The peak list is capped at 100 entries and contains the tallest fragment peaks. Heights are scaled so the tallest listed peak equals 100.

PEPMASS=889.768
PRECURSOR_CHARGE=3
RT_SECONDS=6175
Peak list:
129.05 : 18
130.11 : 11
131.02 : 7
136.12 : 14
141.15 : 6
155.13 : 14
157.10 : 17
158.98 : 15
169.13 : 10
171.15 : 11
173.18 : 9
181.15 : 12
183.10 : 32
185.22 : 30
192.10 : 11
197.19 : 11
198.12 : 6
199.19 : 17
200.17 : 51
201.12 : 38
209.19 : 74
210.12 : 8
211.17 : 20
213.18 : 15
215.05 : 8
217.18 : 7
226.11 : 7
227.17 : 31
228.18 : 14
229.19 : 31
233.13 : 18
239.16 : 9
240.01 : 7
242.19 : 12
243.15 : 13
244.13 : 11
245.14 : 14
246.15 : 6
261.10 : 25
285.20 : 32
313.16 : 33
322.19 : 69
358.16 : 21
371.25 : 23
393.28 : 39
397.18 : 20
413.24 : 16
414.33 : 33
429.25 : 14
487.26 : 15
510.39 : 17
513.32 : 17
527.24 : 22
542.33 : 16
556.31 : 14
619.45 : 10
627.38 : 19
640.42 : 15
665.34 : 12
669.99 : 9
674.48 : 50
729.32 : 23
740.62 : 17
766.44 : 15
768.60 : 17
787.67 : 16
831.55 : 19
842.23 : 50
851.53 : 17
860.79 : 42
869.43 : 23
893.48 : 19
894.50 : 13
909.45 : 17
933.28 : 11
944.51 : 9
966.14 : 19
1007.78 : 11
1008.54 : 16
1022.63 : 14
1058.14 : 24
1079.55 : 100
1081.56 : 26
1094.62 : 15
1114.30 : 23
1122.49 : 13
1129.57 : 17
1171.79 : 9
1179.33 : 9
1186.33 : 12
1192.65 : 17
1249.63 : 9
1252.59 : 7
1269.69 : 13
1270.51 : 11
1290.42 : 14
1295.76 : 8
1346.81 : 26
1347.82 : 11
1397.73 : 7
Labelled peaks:
487.26  y4
893.48  y8
1008.54  y9 +D
1122.49  y10 +N
1269.69  y11 +F
740.62  y13++ +PI
1007.78  y17++
129.05  b2 +GA
200.17  b3 +A
313.16  b4 +L
393.28  b8++
285.20  y2-H2O
894.50  y8 M+1
1270.51  y11 M+1
Call: GAALVEIMQDC(+57.02)PIFNDGSFDALRK [0.90]
Modifications: carbamidomethylation on C11
Calculated mass: 2666.2833 Da
Bond coverage: 11 of 23
Precursor neutral mass: 2666.282 Da

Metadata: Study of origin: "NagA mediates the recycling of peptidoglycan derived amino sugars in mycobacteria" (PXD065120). Organism of origin: Mycolicibacterium smegmatis. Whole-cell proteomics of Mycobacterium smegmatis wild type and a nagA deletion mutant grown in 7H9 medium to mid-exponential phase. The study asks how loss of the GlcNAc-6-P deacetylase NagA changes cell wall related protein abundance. Conditions of this sample: material: whole cells; medium: Middlebrook 7H9; time: mid-exponential phase (OD600 0.8); genotype: nagA deletion mutant. Digested with trypsin. The instrument was Orbitrap Fusion. Fragment tolerance: 0.5 m/z.